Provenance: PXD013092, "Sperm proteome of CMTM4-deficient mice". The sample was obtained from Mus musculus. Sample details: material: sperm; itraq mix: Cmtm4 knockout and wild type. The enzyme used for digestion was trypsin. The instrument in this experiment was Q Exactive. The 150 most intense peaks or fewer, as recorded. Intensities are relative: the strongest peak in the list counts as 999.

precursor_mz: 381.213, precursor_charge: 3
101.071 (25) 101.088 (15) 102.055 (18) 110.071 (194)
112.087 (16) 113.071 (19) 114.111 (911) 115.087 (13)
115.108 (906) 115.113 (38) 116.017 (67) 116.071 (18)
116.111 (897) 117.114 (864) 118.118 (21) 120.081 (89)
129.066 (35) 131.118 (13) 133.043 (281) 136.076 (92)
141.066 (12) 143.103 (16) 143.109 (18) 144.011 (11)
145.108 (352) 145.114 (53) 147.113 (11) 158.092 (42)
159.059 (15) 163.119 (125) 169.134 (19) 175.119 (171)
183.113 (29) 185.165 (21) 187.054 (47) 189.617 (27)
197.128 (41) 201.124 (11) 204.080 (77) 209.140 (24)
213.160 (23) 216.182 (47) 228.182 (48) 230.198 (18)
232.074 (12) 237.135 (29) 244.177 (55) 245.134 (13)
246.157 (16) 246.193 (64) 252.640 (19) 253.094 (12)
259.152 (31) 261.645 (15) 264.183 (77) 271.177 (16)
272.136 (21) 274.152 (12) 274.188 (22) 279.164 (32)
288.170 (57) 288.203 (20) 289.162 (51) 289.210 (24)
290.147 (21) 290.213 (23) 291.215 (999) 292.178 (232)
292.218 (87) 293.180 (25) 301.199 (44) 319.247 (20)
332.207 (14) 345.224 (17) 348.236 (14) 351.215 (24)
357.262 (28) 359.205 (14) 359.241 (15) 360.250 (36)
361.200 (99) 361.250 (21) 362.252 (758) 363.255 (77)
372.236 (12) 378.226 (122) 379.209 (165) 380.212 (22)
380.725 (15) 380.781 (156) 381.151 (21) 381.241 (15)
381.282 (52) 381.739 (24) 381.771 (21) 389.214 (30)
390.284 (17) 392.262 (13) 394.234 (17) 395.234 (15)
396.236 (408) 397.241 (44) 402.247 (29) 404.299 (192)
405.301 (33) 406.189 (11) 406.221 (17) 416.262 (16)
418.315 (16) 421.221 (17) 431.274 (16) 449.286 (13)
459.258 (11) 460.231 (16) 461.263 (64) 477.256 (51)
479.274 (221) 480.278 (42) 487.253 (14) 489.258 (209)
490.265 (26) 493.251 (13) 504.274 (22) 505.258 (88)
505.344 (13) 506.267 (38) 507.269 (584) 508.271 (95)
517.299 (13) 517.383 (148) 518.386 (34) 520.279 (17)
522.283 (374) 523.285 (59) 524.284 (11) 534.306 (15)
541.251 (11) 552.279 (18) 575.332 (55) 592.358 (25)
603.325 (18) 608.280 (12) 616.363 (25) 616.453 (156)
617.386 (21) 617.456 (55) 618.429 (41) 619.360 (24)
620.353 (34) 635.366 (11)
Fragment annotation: 291.215 -> y1+ | 114.111 -> reporter | 115.108 -> reporter | 116.111 -> reporter | 117.114 -> reporter | 362.252 -> y2+ | 507.269 -> b3+ | 522.283 -> y3+ | 145.108 -> tag ion | 133.043 -> imm C(cam) | 292.178 -> b1+ | 479.274 -> a3+ | 489.258 -> b3-H2O+ | 379.209 -> b2+ | 361.200 -> b2-H2O+ | 508.271 -> b3+ 13C | 120.081 -> imm F | 505.258 -> y3-NH3+ | 292.218 -> y1+ 13C | 264.183 -> a1+ | 363.255 -> y2+ 13C | 204.080 -> internal C[Carbamidomethyl]A-CO | 523.285 -> y3+ 13C | 480.278 -> a3+ 13C | 115.113 -> reporter | 620.353 -> b4+ | 490.265 -> b3-H2O+ 13C | 293.180 -> b1+ 13C | 101.071 -> imm Q | 592.358 -> a4+ | 351.215 -> a2+ | 274.188 -> y1-NH3+ | 380.212 -> b2+ 13C | 504.274 -> y3-H2O+ | 118.118 -> reporter 13C | 603.325 -> b4-NH3+ | 345.224 -> y2-NH3+ | 261.645 -> y3++ | 232.074 -> internal C[Carbamidomethyl]A | 635.366 -> y4+ | 524.284 -> y3+ 13C2
Proposed peptides:
1) [iTRAQ4plex]-FSQIC[Carbamidomethyl]AK[iTRAQ4plex], secure
Elemental formula: C45[13C]6H84N12[15N]2O13S
Monoisotopic mass: 1140.6205 Da
Bond coverage: 6 of 6
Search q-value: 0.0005
Protein's organism: Mus musculus
Neutral mass: 1140.617 Da